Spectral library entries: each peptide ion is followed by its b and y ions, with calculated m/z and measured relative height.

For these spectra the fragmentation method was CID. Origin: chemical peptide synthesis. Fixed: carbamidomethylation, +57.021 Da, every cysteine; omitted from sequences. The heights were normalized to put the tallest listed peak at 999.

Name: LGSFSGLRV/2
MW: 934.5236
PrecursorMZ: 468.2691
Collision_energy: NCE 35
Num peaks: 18
171.113 185 b2+
258.145 171 b3+
274.187 214 y2+
339.700 29 y6++
383.216 214 y7++
387.271 342 y3+
405.213 143 b4+
409.730 757 b8++
411.727 14 y8++
444.293 685 y4+
492.245 114 b5+
531.325 999 y5+
549.267 29 b6+
662.351 57 b7+
678.393 357 y6+
765.425 500 y7+
818.452 71 b8+
822.447 257 y8+

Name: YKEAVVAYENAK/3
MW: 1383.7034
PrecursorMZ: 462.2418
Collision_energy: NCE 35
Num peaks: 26
147.113 30 y1+
218.150 50 y2+
231.121 50 y4++
246.626 10 b4++
292.166 50 b2+
296.160 90 b5++
312.653 370 y5++
332.193 749 y3+
345.695 729 b6++
348.172 959 y6++
381.213 909 b7++
397.706 879 y7++
421.208 30 b3+
447.240 90 y8++
492.245 20 b4+
527.266 80 b9++
547.280 20 y10++
584.288 90 b10++
591.314 809 b5+
611.327 80 y11++
619.806 50 b11++
624.299 999 y5+
690.382 519 b6+
695.336 779 y6+
761.419 160 b7+
794.404 80 y7+

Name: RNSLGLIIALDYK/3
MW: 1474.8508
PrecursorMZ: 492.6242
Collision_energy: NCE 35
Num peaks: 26
213.105 10 y3++
305.166 20 y5++
310.176 140 y2+
321.190 100 b6++
361.708 509 y6++
377.732 999 b7++
418.250 310 y7++
425.203 320 y3+
434.274 929 b8++
469.793 779 b9++
471.267 40 b4+
474.792 230 y8++
503.303 10 y9++
526.335 360 b10++
528.289 110 b5+
538.287 729 y4+
583.848 160 b11++
603.361 10 y11++
609.324 959 y5+
641.373 729 b6+
665.380 60 b12++
722.408 939 y6+
754.457 619 b7+
835.492 90 y7+
867.541 30 b8+
938.578 30 b9+